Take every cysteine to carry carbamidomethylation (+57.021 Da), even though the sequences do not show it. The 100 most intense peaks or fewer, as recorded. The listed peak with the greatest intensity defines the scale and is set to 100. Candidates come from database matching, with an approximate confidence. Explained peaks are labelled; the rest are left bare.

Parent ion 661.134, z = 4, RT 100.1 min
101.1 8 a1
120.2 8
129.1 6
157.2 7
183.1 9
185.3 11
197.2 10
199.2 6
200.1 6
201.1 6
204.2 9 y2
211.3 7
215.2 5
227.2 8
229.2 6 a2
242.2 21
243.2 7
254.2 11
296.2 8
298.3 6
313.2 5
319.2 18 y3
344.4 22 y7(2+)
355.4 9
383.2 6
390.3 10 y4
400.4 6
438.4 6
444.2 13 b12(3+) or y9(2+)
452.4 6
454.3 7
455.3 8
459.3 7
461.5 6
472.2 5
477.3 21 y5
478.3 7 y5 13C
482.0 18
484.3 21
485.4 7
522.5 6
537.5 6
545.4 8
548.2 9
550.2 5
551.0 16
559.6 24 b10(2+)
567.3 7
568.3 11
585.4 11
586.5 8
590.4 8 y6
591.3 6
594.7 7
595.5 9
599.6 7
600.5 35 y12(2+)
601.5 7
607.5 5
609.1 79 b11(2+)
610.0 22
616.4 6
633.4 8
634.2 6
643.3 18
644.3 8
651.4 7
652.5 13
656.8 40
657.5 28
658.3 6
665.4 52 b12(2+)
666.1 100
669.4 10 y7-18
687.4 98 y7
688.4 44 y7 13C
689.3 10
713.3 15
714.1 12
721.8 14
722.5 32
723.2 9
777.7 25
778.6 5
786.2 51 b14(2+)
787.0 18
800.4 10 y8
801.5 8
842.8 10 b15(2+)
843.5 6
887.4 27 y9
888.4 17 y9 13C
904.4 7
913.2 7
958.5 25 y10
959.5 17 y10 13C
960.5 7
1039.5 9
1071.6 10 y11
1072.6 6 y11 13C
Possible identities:
1. QKLPAHM(ox)VPVVLLQLASLPLSAN(deam)GK 98%
Modified residues: oxidation on M7 and deamidation on N23
Chemical formula: C120H205N31O33S
Matched intensity: 43%
Cleavages seen: 14 of 24
Neutral mass: 2640.507 Da

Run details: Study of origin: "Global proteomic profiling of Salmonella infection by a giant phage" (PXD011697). Organism: Salmonella phage SPN3US. Sample conditions: material: cells; medium: M9CA medium with glucose. Proteolysis: trypsin. Source instrument: Orbitrap Fusion Lumos. Fragment m/z values are accurate only to about 0.5.